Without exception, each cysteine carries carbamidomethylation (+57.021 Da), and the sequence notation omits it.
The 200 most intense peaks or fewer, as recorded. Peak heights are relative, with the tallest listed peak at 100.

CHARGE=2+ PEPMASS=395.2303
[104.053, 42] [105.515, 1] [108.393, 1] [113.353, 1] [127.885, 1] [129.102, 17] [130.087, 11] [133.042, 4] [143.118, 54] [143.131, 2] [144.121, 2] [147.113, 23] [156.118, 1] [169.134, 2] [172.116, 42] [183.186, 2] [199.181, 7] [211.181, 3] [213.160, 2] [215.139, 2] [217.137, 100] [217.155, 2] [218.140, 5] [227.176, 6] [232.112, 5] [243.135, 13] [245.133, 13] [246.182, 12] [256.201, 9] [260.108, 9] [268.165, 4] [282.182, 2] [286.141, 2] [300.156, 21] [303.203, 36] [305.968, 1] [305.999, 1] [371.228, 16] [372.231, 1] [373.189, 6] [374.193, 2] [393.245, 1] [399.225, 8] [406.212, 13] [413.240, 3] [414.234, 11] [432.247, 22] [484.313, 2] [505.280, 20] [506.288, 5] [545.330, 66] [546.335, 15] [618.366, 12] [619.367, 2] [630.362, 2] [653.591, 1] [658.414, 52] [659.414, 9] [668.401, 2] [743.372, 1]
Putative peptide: MLLEGVK
Confidence in the match: firm
Modified residues: none | Molecular formula: C35H64N8O10S | Cleavages seen: 6 of 6 | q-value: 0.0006 | Species: Clostridioides difficile | Order not fixed by the main ion series: none
Ion assignments: a2+ (217.137), y5+ (545.330), y6+ (658.414), immonium M (104.053), y3+ (303.203), y1+ (147.113), y4+ (432.247), internal LEG (300.156), y1-H2O+ (129.102), y5+ isotope (546.335), b2+ (245.133), internal LE (243.135), y2+ (246.182), y1-NH3+ (130.087), y4-H2O+ (414.234), y6+ isotope (659.414), internal LEGV (399.225), internal LL-CO (199.181), internal LL (227.176), a2+ isotope (218.140), internal LLEG (413.240), internal LE-CO (215.139), internal EGV (286.141)

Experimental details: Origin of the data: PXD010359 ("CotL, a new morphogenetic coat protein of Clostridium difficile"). The analysed material came from Clostridioides difficile 630. Sample conditions: strain: 630; material: spores; extract: total spore proteins, urea 8 M. Enzyme: trypsin. Fragmentation: HCD; instrument: Q Exactive HF.